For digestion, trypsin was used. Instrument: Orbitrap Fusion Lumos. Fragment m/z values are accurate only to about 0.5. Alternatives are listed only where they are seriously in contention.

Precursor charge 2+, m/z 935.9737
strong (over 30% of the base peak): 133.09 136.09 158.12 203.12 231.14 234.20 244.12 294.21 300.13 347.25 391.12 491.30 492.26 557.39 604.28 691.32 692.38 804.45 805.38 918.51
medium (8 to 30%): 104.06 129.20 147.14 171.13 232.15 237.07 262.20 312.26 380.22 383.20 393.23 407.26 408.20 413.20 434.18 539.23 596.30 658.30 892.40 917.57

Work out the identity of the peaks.
129.20	y1-H2O
136.09	imm. Y
147.14	y1
203.12	a2
231.14	b2
234.20	y2
347.25	y3
391.12	b3
434.18	y4
491.30	y5
604.28	y6
691.32	y7
692.38	y7 isotope
804.45	y8
917.57	y9

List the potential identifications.
MVC[Carbamidomethyl]TYGNQILSLGSLSK (prob. 0.99)

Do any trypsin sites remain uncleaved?
No site was missed.

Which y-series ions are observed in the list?
y1, y2, y3, y4, y5, y6, y7, y8 and y9.